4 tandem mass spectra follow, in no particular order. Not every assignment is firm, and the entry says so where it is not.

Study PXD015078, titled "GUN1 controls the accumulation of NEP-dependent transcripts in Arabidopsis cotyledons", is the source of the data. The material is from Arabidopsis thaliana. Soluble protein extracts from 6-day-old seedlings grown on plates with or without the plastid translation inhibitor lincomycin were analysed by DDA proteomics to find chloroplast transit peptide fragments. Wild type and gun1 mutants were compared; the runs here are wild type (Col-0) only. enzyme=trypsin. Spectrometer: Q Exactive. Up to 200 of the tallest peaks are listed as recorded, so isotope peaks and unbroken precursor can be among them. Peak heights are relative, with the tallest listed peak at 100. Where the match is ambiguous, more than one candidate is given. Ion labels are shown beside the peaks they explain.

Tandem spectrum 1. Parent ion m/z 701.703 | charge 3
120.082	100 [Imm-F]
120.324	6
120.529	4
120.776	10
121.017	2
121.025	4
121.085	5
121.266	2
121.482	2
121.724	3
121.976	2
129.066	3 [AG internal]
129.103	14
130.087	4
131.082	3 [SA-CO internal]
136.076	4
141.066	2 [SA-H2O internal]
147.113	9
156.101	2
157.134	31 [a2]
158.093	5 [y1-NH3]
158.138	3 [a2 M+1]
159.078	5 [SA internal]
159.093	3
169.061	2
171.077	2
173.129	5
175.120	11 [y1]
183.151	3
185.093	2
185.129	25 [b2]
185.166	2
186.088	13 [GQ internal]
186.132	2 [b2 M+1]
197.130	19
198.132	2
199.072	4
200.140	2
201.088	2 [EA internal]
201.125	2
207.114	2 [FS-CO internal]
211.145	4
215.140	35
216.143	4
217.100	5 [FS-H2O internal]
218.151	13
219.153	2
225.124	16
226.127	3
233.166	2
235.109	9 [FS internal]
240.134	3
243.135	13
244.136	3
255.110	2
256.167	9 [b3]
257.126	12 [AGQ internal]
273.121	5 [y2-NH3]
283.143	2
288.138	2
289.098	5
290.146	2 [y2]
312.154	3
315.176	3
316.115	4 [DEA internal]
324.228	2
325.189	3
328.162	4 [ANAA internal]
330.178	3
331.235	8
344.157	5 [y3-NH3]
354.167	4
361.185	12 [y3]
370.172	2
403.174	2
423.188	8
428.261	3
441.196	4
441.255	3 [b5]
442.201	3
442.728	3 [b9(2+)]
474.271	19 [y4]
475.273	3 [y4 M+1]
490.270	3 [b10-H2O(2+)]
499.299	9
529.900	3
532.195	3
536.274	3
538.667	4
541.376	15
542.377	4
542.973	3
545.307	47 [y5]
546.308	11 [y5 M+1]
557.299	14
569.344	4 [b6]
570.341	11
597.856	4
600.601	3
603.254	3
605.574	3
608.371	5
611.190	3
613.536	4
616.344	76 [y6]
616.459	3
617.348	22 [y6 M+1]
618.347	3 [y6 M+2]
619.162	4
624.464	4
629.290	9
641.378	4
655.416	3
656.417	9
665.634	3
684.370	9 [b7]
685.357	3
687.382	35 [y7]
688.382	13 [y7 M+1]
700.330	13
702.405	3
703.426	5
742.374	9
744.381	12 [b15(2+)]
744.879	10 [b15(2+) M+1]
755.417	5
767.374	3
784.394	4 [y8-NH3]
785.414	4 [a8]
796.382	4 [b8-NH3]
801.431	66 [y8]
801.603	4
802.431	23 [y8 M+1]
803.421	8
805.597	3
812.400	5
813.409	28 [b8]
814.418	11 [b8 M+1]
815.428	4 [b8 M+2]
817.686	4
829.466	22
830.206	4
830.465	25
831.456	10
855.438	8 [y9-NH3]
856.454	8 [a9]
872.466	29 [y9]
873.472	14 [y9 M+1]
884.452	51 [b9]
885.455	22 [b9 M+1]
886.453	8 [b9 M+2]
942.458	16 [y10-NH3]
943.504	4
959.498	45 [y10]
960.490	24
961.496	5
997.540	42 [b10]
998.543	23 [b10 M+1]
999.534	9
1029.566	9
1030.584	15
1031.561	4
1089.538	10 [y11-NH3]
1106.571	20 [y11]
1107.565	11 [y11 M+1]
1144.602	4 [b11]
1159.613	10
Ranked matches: {"ALAGQKDEALFSANAAALAS(+27.99)R": "90%"}
Modified residues: formylation on S20
Bond coverage: 18 of 20
Neutral mass: 2102.087 Da

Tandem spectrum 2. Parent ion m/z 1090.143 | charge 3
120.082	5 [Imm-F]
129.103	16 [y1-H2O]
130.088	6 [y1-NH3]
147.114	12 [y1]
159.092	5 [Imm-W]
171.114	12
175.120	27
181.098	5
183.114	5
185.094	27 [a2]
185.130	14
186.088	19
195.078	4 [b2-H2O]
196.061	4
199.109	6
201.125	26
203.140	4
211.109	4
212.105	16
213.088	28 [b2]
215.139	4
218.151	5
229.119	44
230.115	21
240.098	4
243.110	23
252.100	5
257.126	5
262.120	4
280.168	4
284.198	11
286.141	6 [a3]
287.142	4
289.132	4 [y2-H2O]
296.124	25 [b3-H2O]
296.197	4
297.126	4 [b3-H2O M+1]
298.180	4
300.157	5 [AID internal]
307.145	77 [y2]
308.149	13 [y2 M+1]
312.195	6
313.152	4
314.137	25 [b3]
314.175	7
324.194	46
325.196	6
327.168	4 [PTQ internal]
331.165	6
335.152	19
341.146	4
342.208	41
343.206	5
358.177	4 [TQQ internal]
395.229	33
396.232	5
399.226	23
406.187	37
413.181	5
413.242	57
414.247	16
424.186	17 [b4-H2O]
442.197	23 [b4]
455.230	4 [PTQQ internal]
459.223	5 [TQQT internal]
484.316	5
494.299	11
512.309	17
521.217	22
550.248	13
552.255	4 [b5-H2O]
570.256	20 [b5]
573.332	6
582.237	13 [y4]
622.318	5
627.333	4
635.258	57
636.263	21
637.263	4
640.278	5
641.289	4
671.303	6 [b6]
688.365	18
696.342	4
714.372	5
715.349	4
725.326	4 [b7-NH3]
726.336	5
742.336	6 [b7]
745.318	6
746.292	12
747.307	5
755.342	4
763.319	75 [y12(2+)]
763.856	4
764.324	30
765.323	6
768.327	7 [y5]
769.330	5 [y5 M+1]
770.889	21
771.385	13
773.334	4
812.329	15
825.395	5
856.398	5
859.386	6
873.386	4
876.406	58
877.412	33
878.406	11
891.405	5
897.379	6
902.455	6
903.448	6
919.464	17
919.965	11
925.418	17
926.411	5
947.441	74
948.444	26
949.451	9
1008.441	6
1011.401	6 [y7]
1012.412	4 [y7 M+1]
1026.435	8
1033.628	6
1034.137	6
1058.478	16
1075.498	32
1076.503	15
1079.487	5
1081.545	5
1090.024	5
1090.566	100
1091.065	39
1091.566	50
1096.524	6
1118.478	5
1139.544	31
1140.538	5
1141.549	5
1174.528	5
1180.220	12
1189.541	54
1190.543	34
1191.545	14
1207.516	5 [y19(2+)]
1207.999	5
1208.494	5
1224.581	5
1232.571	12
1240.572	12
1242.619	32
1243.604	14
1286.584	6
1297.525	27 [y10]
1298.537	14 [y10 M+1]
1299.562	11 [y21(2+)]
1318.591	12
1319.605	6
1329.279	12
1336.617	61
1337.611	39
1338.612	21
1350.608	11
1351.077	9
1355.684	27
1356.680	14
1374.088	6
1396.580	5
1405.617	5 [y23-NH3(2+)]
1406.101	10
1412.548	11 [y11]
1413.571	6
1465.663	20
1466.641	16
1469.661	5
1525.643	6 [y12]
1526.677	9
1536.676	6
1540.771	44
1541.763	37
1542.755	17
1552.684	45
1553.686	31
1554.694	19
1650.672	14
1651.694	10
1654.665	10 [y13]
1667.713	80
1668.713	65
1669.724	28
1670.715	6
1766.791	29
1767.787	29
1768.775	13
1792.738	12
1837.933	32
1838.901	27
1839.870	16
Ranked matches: {"DPTQQTAIDNFM(+15.99)VHELDGTQNEWGW(+31.99)C(+57.02)K": "45%", "DPTQQTAIDNFM(+15.99)VHELDGTQNEW(+31.99)GWC(+57.02)K": "40%"}
The site of the modification is ambiguous.
Neutral mass: 3267.407 Da

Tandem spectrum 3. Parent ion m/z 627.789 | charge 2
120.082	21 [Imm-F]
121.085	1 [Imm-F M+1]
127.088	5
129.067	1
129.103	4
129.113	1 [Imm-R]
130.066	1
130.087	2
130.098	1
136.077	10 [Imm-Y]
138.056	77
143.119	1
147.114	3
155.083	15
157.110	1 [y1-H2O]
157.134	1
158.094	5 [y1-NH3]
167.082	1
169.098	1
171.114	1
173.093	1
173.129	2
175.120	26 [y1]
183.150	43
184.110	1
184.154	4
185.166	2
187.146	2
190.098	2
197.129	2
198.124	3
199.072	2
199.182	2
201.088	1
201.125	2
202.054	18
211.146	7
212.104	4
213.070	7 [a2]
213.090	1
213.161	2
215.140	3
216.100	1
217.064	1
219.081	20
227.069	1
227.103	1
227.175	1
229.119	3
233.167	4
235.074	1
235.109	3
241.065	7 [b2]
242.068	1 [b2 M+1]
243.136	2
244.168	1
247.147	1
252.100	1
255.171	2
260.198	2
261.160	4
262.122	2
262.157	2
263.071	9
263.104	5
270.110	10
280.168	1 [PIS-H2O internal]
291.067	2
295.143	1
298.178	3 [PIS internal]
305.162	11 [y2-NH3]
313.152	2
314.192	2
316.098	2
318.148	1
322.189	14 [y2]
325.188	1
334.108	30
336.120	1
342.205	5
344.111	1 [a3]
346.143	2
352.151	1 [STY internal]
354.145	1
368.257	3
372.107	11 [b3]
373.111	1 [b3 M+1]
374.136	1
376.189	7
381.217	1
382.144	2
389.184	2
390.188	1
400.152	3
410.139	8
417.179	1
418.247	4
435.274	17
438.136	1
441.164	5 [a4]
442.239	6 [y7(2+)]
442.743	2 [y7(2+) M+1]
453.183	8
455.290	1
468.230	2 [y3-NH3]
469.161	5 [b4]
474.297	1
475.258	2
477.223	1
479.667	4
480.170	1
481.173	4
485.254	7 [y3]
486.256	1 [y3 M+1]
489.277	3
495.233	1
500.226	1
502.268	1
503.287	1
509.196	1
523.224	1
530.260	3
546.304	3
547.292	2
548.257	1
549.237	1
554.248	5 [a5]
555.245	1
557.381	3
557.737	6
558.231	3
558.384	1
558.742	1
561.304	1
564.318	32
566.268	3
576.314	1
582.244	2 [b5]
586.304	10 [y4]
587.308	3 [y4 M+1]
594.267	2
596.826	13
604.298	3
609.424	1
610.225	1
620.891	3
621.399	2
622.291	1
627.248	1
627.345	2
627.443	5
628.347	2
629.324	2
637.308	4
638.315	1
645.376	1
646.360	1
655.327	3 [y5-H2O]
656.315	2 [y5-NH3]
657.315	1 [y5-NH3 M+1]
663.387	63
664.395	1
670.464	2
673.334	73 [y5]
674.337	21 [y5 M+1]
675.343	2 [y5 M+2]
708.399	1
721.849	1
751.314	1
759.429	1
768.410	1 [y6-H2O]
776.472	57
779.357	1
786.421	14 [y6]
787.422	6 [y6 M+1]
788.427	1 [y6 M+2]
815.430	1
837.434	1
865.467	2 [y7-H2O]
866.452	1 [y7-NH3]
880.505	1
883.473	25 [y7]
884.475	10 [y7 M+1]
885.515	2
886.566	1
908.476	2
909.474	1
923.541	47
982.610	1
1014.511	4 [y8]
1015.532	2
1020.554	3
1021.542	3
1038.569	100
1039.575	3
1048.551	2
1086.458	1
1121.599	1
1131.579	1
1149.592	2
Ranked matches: {"C(+39.99)PMPISTYFR": "75%"}
Neutral mass: 1253.563 Da

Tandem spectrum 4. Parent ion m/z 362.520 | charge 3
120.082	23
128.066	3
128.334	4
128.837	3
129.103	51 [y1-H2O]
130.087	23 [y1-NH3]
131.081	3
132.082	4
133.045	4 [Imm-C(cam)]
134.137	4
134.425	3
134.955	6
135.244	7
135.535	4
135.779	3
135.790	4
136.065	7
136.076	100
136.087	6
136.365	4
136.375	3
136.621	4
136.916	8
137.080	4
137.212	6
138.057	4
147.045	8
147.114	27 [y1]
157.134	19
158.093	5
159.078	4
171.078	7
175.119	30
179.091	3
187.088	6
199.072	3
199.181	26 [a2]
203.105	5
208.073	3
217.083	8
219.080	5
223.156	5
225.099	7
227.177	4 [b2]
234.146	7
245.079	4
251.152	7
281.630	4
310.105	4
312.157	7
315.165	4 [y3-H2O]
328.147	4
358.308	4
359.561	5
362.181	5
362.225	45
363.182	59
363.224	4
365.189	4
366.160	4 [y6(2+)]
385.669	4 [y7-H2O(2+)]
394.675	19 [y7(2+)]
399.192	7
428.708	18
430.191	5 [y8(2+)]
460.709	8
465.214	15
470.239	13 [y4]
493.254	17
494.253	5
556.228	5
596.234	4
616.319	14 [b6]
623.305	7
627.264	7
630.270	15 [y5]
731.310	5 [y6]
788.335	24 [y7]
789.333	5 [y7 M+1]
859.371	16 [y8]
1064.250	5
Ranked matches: {"ILAGTC(+57.02)HS(+27.99)AK": "85%"}
Modified residues: carbamidomethylation on C6 and formylation on S8
Bond coverage: 6 of 9
Neutral mass: 1084.538 Da